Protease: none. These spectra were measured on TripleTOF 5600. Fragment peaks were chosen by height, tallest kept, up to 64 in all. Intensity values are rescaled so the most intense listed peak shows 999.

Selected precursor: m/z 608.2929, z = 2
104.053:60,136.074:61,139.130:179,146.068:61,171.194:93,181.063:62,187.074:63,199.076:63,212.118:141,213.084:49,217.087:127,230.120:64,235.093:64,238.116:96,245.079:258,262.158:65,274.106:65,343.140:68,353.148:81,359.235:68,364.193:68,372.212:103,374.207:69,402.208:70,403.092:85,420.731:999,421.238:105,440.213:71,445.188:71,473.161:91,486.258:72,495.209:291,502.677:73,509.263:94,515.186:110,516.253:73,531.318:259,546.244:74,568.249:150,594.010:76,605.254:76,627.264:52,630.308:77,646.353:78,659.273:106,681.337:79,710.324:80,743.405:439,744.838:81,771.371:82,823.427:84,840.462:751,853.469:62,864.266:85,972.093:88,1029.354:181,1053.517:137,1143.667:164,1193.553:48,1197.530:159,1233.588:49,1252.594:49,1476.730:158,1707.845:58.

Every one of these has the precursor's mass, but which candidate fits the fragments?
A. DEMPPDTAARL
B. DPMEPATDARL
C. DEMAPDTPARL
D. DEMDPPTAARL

A

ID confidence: 99%
Assignments:
* 420.731 = y8^2
* 840.462 = y8
* 743.405 = y7
* 531.318 = y5
* 245.079 = b2
* 372.212 = y7^2
* 473.161 = b4
* 823.427 = y8-17
* 646.353 = y6
* 486.258 = y9^2
* 359.235 = y3
* 104.053 = immonium M